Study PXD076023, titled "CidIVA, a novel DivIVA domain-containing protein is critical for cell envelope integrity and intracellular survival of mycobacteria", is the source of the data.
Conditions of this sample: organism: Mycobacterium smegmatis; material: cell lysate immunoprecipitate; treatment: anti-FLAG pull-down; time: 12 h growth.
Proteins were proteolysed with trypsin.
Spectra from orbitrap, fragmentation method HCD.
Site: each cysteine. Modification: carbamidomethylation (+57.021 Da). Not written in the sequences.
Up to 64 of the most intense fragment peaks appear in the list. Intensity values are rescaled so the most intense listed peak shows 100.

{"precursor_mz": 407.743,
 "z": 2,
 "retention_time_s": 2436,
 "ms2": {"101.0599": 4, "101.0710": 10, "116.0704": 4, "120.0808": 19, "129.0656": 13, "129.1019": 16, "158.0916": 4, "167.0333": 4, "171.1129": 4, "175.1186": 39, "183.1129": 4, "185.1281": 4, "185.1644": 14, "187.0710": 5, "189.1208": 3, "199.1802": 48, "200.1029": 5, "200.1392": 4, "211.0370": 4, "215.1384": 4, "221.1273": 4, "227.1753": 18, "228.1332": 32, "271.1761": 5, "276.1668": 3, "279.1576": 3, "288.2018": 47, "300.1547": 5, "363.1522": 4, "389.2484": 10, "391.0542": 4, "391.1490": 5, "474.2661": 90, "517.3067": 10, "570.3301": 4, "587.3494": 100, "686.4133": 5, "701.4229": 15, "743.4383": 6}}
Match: AGVLGEIR
Est. probability: 99%
Competing matches: -
Modified residues: none | Formula: C35H63N11O11 | Monoisotopic mass: 813.4709 Da | Explained intensity: 63% | Backbone bonds with an ion: 6 of 7 | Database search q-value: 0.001 | Residues the ladder does not order: G5-E6
Fragment assignments: 587.35 is y5 | 474.27 is y4 | 288.20 is y2 | 175.12 is y1 | 228.13 is b3 | 129.07 is b2 | 101.07 is a2 | 743.44 is y7 | 300.15 is internal LGE | 686.41 is y6 | 271.18 is y2-NH3 | 187.07 is internal GE | 171.11 is internal LG | 158.09 is y1-NH3 | 200.14 is a3